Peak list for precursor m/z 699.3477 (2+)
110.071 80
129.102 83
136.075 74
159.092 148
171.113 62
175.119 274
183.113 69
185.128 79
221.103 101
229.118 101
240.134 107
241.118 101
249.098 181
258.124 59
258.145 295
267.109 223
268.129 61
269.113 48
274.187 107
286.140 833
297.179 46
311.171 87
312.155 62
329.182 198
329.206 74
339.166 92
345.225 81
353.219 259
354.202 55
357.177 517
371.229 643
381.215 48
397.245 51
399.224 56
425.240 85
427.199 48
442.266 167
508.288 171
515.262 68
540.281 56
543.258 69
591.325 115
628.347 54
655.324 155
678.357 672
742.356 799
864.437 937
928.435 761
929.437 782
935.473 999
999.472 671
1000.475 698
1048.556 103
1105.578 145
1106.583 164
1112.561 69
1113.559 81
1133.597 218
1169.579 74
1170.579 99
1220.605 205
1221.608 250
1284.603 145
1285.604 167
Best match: LN[Deamidated]GLAWSM[Oxidation]YAVR (99%)
Modifications: deamidation on N2 and oxidation on M8
Chemical formula: C63H96N16O18S
Calculated mass: 1396.6809 Da
Observed mass: 1396.681 Da
What each peak is:
m/z 175.119: y1
m/z 274.187: y2
m/z 345.225: y3
m/z 508.288: y4
m/z 655.324: y5
m/z 742.356: y6
m/z 928.435: y7
m/z 999.472: y8
m/z 1112.561: y9
m/z 1169.579: y10
m/z 1284.603: y11
m/z 229.118: b2
m/z 286.140: b3
m/z 399.224: b4
m/z 591.325: y5-64
m/z 678.357: y6-64
m/z 864.437: y7-64
m/z 935.473: y8-64
m/z 1048.556: y9-64
m/z 1105.578: y10-64
m/z 1220.605: y11-64
m/z 268.129: b3-18
m/z 269.113: b3-17
m/z 381.215: b4-18
m/z 258.145: a3
m/z 371.229: a4
m/z 357.177: N[Deamidated]GLA internal
m/z 136.075: Imm-Y
m/z 159.092: Imm-W
m/z 929.437: y7 isotope
m/z 1000.475: y8 isotope
m/z 1106.583: y10-64 isotope
m/z 1113.559: y9 isotope
m/z 1170.579: y10 isotope
m/z 1221.608: y11-64 isotope
m/z 1285.604: y11 isotope

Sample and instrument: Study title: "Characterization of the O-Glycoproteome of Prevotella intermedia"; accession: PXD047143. The sample originates from Prevotella intermedia ATCC 25611 = DSM 20706. Sample details: strain: ATCC 25611. Enzyme: trypsin. Data were collected on Orbitrap Fusion Lumos.